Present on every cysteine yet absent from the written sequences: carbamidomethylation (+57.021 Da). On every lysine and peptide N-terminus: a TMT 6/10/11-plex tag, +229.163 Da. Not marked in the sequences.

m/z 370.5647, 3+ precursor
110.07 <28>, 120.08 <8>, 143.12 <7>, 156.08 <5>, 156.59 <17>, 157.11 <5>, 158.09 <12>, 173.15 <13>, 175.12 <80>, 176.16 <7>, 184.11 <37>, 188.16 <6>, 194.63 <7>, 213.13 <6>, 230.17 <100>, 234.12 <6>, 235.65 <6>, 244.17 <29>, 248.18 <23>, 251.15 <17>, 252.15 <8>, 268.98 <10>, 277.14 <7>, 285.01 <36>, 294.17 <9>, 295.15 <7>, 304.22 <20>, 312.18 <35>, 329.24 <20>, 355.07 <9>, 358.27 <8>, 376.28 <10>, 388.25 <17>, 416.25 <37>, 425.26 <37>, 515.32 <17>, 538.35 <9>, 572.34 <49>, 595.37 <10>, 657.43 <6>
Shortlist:
1. WVGLLHR [secure]
Chemical formula: C50[13C]4H85N14[15N]O10 | Calculated monoisotopic mass: 1108.6708 Da | Precursor mass error: +1.3 ppm | Bonds covered: 6 of 6 | Organism: Emiliania huxleyi
Peak annotations: 230.17 = cleaved tag; 175.12 = y1; 572.34 = b3; 416.25 = b1; 425.26 = y3; 312.18 = y2; 110.07 = immonium H; 515.32 = b2; 388.25 = a1; 251.15 = int. LH; 156.59 = y2^2; 158.09 = y1-NH3; 595.37 = y5; 294.17 = y2-H2O; 538.35 = y4; 295.15 = y2-NH3; 213.13 = y3^2; 157.11 = y1-H2O

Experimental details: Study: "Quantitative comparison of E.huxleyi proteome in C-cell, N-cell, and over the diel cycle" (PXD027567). Species: Emiliania huxleyi. Proteolysis was carried out with trypsin. Precursors were fragmented using HCD; instrument: Q Exactive HF.